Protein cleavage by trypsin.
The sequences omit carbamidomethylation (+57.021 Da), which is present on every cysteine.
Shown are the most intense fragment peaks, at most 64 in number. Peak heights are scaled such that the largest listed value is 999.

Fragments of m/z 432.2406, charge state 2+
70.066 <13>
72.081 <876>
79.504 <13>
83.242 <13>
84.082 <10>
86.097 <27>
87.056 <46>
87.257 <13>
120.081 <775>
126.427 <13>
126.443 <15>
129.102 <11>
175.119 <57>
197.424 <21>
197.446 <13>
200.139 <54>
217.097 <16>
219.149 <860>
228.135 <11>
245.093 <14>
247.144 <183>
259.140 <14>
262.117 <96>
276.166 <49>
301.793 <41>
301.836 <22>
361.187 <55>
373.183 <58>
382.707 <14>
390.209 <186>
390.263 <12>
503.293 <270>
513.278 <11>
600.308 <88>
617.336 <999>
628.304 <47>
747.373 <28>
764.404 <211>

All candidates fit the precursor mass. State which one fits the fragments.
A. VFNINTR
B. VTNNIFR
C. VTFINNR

Candidate A. Matching b and y ions: 9 for A, 3 for B and 3 for C.

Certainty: 0.99
Peak identities:
m/z 72.081: immonium V
m/z 86.097: immonium L/I
m/z 87.056: immonium N
m/z 120.081: immonium F
m/z 175.119: y1
m/z 200.139: int. NI-CO
m/z 219.149: a2
m/z 228.135: int. NI
m/z 247.144: b2
m/z 259.140: y2-NH3
m/z 262.117: int. FN
m/z 276.166: y2
m/z 361.187: b3
m/z 373.183: y3-NH3
m/z 382.707: y6^2+
m/z 390.209: y3
m/z 503.293: y4
m/z 600.308: y5-NH3
m/z 617.336: y5
m/z 747.373: y6-NH3
m/z 764.404: y6